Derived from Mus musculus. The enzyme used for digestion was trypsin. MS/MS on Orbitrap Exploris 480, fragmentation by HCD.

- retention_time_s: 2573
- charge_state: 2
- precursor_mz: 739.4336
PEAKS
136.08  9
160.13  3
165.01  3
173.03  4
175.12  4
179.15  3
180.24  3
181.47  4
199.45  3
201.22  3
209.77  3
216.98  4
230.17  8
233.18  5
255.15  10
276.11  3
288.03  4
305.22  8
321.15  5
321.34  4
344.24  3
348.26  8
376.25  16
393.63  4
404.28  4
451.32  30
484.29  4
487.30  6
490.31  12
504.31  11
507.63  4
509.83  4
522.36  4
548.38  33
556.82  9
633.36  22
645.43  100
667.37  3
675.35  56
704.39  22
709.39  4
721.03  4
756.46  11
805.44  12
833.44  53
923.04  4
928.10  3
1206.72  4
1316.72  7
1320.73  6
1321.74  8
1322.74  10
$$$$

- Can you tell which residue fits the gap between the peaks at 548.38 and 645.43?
  The gap is 97.05, which matches proline (P), residue mass 97.05.

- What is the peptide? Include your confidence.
    (tmtpro)-AQEAEPPK(tmtpro) (prob. 99%)

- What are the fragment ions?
  645.43 is y3; 833.44 is b5; 548.38 is y2; 451.32 is y1; 633.36 is b3; 704.39 is b4; 376.25 is b1; 805.44 is a5; 756.46 is y4-H2O; 504.31 is b2; 348.26 is a1; 305.22 is intact tag

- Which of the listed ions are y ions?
  y1, y2 and y3.

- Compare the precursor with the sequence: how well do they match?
  Calculated m/z: 739.4289; error: +6.3 ppm.